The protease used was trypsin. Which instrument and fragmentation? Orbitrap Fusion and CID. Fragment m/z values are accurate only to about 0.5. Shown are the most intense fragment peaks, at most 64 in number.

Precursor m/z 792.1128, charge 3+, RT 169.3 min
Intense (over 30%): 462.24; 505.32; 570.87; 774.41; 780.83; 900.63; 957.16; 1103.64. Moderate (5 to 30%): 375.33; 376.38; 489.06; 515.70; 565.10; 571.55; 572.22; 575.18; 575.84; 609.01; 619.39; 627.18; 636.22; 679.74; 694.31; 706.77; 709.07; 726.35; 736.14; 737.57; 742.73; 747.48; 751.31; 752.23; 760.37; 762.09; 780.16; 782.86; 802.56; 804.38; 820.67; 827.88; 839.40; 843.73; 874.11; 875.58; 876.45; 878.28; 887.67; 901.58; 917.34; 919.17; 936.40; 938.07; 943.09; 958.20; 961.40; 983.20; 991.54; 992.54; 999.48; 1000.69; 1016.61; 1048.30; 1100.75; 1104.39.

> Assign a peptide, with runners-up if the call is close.
(tmt)-VTGPAALSTMLSDVNLISLSR
Assignment confidence: 0.99

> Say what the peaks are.
mz,ion
900.63,b16^2
957.16,b17^2
462.24,y4
570.87,b10-H2O^2
1103.64,y10
802.56,y7
726.35,b6
1100.75,b20^2
375.33,y3
1000.69,b18^2
1016.61,y9
609.01,y11^2
839.40,b7
737.57,b13^2

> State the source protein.
Protein MCM10 homolog (PAPYR_2139, A0ABQ8UQV9), residues 56 to 76.

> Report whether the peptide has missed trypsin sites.
There are none.